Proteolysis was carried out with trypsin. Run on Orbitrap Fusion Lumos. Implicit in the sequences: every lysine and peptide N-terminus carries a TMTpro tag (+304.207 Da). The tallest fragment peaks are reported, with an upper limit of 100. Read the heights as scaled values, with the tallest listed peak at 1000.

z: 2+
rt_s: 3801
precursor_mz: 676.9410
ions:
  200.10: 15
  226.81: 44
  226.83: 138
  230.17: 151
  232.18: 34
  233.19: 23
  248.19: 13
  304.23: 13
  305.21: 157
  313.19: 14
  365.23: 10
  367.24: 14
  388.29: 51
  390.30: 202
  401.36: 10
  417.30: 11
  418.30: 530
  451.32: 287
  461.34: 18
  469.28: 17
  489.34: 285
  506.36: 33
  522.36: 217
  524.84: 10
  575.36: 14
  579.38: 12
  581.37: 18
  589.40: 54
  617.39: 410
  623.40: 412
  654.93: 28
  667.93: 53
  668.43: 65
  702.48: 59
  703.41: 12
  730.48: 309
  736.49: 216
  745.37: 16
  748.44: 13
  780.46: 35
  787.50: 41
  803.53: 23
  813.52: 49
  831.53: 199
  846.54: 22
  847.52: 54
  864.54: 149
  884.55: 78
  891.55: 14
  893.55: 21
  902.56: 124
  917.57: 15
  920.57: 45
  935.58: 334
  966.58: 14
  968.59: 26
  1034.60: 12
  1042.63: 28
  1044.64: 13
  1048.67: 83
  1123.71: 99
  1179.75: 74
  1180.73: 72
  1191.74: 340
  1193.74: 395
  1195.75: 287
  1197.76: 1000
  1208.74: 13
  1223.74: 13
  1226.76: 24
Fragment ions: b1 = 418.30, y3 = 623.40, b3 = 617.39, y6 = 935.58, b4 = 730.48, y1 = 451.32, b2 = 489.34, y2 = 522.36, y4 = 736.49, a1 = 390.30, b5 = 831.53, whole tag = 305.21, y5 = 864.54, b6 = 902.56, b6-H2O = 884.55, precursor-NH3^2+ = 668.43, a4 = 702.48, y5-NH3 = 847.52, a3 = 589.40, precursor-H2O^2+ = 667.93, b5-H2O = 813.52, a5 = 803.53, y5-H2O = 846.54, a2 = 461.34, internal-AQ = 200.10, y6-H2O = 917.57, internal-AQL = 313.19
First choice: LAQLTAK
Estimated probability: 99%
Chemical formula: C49[13C]14H111N11[15N]4O16 | Theoretical neutral mass: 1351.8684 Da | Error: -0.7 ppm | Matched intensity: 57% | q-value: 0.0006